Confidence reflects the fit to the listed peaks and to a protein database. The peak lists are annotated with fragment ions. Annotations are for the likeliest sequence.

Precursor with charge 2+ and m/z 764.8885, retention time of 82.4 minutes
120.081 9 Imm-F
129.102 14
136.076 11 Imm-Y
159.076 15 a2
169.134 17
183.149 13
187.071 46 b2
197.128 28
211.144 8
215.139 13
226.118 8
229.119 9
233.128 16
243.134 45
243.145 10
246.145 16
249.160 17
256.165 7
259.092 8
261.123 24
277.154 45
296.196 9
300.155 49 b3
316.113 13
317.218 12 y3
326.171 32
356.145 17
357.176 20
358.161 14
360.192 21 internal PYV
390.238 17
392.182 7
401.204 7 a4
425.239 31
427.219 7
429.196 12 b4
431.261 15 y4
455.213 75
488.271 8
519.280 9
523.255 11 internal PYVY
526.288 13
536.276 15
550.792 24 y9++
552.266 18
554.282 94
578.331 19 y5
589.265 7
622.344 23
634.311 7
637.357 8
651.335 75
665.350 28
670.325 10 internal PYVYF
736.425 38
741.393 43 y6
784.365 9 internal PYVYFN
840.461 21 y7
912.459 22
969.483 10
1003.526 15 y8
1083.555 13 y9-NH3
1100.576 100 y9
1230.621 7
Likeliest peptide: GELEPYVYFNKGL - 99%
Chemical formula: C73H105N15O21
Theoretical neutral mass: 1527.7609 Da
Error: +1.0 ppm

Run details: The sample under study is from Homo sapiens. No protease digestion was performed before the peptides were measured. These are HCD spectra acquired on Orbitrap Fusion Lumos.